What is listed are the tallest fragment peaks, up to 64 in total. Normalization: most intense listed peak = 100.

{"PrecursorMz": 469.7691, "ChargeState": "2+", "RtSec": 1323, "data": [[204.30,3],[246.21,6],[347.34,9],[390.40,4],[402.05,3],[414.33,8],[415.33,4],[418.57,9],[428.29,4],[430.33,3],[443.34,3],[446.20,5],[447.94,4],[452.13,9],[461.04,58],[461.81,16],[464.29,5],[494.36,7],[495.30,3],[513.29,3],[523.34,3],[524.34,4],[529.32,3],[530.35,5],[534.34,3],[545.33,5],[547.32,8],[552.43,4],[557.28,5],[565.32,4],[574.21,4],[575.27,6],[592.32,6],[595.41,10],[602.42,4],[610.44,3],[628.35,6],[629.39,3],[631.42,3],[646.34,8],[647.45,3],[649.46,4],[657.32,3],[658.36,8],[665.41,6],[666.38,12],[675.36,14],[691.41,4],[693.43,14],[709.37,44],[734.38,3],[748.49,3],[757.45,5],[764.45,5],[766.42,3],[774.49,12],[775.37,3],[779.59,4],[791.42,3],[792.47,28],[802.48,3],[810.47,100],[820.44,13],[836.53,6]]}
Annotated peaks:
246.21	y2
347.34	y3
494.36	y4
595.41	y5
709.37	y6
810.47	y7
592.32	b5
693.43	b6
792.47	b7
691.41	y6-H2O
428.29	b4-NH3
675.36	b6-H2O
774.49	b7-H2O
665.41	a6
461.04	p-H2O 2+
495.30	y4 isotope
Proposed peptide: KTNTFTVK (confidence 99%)
Mods: none
Formula: C42H71N11O13
Theoretical neutral mass: 937.5233 Da
Precursor mass error: +0.4 ppm
Bond coverage: 7 of 7
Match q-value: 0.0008
Measured neutral mass: 937.524 Da
Stretches of unproven order: none

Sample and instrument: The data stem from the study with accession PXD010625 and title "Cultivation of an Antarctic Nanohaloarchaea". Conditions of this sample: run type: fraction series; organism: Candidatus Nanohaloarchaeum antarcticus with Halorubrum lacusprofundi (enrichment co-culture); material: cells (whole cell protein extract); extract: SDS-PAGE gel slice, in-gel trypsin digest; fraction: gel slice below 52 kDa. The proteins had been digested by trypsin. Which instrument? Orbitrap Fusion Lumos. Fragment masses are of low resolution, good to about 0.5 m/z.